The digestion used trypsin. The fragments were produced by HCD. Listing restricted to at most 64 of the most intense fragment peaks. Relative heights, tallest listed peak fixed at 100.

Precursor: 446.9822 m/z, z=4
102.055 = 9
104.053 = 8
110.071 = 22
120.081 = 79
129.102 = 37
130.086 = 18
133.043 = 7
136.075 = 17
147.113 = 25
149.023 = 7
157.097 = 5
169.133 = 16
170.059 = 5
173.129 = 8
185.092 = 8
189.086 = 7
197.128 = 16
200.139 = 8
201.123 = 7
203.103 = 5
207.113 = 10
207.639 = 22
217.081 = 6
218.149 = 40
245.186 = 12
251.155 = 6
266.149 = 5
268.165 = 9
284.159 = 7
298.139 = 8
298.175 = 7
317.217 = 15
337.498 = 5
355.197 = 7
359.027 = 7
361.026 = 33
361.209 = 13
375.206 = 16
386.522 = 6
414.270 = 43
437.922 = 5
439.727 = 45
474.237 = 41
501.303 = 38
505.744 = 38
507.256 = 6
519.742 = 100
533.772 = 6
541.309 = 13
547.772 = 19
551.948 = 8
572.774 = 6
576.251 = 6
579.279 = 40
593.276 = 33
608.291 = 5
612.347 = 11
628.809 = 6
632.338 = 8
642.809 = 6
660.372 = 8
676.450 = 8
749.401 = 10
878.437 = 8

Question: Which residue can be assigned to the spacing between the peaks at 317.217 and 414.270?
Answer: Peak-to-peak difference 97.053; matches proline (P), residue mass 97.053.

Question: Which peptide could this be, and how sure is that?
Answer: {"LVRGDAHEC[Carbamidomethyl]FVSPVAK": "secure, 99%"}

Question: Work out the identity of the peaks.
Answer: 519.742 b9²⁺, 120.081 immonium F, 439.727 b8²⁺, 414.270 y4, 218.149 y2, 501.303 y5, 129.102 y1-H2O, 593.276 b10²⁺, 147.113 y1, 110.071 immonium H, 207.639 y4²⁺, 130.086 y1-NH3, 375.206 b7²⁺, 197.128 PV internal, 169.133 PV-CO internal, 317.217 y3, 541.309 b5, 612.347 b6, 749.401 b7, 268.165 PVA internal, 102.055 immonium E, 200.139 y2-H2O, 185.092 SP internal, 284.159 VSP internal, 355.197 SPVA internal, 201.123 y2-NH3, 133.043 immonium C(cam), 251.155 y5²⁺, 642.809 b11²⁺, 157.097 SP-CO internal, 266.149 VSP-H2O internal